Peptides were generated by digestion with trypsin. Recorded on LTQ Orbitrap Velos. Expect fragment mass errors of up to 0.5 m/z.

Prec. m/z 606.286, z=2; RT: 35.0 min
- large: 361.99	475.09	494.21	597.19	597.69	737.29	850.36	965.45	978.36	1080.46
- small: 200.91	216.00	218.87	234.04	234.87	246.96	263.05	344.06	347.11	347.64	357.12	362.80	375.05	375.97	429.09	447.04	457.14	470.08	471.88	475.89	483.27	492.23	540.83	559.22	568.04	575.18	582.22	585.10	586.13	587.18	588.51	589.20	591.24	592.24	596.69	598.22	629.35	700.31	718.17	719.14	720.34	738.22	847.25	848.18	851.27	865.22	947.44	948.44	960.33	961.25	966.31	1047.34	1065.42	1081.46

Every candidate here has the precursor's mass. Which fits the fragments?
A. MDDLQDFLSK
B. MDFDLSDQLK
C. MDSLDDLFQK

Choose A, MDDLQDFLSK. In terms of matched b and y ions, the counts are 16 for A, 6 for B and 7 for C.

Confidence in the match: near certain
Fragment annotation: 216.00: y2-H2O; 234.04: y2; 246.96: b2; 344.06: b3-H2O; 347.11: y3; 361.99: b3; 362.80: b3 iso1; 447.04: a4; 457.14: b4-H2O; 475.09: b4; 475.89: b4 iso1; 483.27: y8^2; 494.21: y4; 540.83: y9^2; 575.18: a5; 585.10: b5-H2O; 591.24: y5-H2O; 597.19: prec-H2O^2; 700.31: b6-H2O; 718.17: b6; 719.14: b6 iso1; 737.29: y6; 738.22: y6 iso1; 847.25: b7-H2O; 850.36: y7; 851.27: y7 iso1; 865.22: b7; 947.44: y8-H2O; 948.44: y8-NH3; 960.33: b8-H2O; 965.45: y8; 966.31: y8 iso1; 978.36: b8; 1047.34: b9-H2O; 1065.42: b9; 1080.46: y9; 1081.46: y9 iso1